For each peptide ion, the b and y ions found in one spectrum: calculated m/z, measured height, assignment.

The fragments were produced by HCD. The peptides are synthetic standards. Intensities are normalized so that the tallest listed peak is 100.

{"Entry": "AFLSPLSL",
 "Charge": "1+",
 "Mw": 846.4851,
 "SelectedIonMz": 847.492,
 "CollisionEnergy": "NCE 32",
 "msms": [[219.113, 30, "b2"], [219.134, 14, "y2"], [332.197, 16, "b3"], [419.229, 16, "b4"], [429.271, 100, "y4"], [516.303, 30, "y5"], [629.366, 6, "b6"], [716.398, 2, "b7"]]}

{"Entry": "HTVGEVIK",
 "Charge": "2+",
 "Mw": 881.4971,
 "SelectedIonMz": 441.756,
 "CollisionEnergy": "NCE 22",
 "msms": [[147.113, 85, "y1"], [239.114, 100, "b2"], [260.197, 30, "y2"], [312.161, 4, "b6++"], [338.182, 7, "b3"], [359.265, 20, "y3"], [368.703, 2, "b7++"], [373.226, 1, "y7++"], [395.204, 1, "b4"], [488.308, 1, "y4"], [524.246, 21, "b5"], [545.329, 16, "y5"], [623.315, 53, "b6"], [644.398, 77, "y6"], [736.399, 40, "b7"], [745.445, 86, "y7"]]}

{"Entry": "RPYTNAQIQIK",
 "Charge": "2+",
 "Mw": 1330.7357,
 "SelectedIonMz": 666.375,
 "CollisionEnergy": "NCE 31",
 "msms": [[147.113, 45, "y1"], [254.161, 6, "b2"], [260.197, 38, "y2"], [352.180, 23, "b6++"], [388.255, 12, "y3"], [416.209, 47, "b7++"], [472.751, 30, "b8++"], [501.340, 7, "y4"], [536.780, 18, "b9++"], [593.322, 3, "b10++"], [632.315, 16, "b5"], [703.352, 19, "b6"], [831.411, 100, "b7"], [944.495, 64, "b8"], [1072.553, 85, "b9"], [1175.642, 10, "y10"], [1185.637, 27, "b10"]]}